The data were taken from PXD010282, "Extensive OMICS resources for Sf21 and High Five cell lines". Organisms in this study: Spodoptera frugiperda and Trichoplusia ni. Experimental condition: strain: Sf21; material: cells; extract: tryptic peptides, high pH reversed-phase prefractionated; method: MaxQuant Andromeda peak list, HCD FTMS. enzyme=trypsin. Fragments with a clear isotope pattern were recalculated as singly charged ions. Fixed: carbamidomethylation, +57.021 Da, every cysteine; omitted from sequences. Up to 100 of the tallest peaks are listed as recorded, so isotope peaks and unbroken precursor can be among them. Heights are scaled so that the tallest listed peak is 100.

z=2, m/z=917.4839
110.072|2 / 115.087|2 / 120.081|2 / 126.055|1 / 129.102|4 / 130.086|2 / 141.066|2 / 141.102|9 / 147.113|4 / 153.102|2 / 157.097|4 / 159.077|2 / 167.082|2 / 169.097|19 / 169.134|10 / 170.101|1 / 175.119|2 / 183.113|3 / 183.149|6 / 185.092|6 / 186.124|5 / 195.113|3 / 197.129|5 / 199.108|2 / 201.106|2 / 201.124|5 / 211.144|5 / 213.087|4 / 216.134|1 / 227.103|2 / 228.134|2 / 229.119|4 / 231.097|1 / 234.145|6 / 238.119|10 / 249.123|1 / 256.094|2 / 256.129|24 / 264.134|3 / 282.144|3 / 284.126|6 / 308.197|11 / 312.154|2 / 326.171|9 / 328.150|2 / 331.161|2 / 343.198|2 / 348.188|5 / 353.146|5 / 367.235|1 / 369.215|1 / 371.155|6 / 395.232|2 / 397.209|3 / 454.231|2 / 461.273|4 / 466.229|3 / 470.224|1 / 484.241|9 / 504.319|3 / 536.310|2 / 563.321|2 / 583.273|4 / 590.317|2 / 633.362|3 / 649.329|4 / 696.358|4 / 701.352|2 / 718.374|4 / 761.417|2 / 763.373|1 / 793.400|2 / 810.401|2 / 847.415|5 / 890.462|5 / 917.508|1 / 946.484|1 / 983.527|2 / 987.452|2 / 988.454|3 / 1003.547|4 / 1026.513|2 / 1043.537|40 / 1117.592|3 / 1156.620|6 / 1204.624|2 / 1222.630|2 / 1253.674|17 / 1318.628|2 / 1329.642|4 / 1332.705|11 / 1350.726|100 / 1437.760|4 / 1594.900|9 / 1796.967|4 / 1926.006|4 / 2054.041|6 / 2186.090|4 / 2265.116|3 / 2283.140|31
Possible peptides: {"LDPASPPLPVEQELNSK": 0.99}
Calculated monoisotopic mass: 1832.9520 Da
Explained intensity: 74%
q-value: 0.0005
Taxon: Spodoptera frugiperda
Order not fixed by the main ion series: L1-D2
Interpreted peaks:
- y1-H2O, 129.102
- y1-NH3, 130.086
- int AS-H2O, 141.066
- int PA-CO, 141.102
- y1, 147.113
- int SP-CO, 157.097
- int AS, 159.077
- int SP-H2O, 167.082
- int PA, 169.097
- int PV-CO, 169.134
- int PA isotope, 170.101
- int PL-CO, 183.149
- int SP, 185.092
- int PP, 195.113
- int PV, 197.129
- a2, 201.124
- int PL, 211.144
- int DP, 213.087
- y2-H2O, 216.134
- int LN, 228.134
- b2, 229.119
- y2, 234.145
- int PAS-H2O, 238.119
- int PAS, 256.129
- int SPP-H2O, 264.134
- int SPP, 282.144
- int DPA, 284.126
- int PPL, 308.197
- b3, 326.171
- y3-NH3, 331.161
- y3, 348.188
- a4, 369.215
- int DPAS, 371.155
- int SPPL, 395.232
- b4, 397.209
- int PVEQ, 454.231
- y4, 461.273
- b5-H2O, 466.229
- b5, 484.241
- int PPLPV, 504.319
- int PLPVE, 536.310
- int PASPPL, 563.321
- int PVEQE, 583.273
- y5, 590.317
- int PPLPVE, 633.362
- int PVEQEL, 696.358
- y6-NH3, 701.352
- y6, 718.374
- y7, 847.415
- y8, 946.484
- y9-NH3, 1026.513
- y9, 1043.537
- y10, 1156.620
- y11, 1253.674
- y12-H2O, 1332.705
- y12, 1350.726
- y13, 1437.760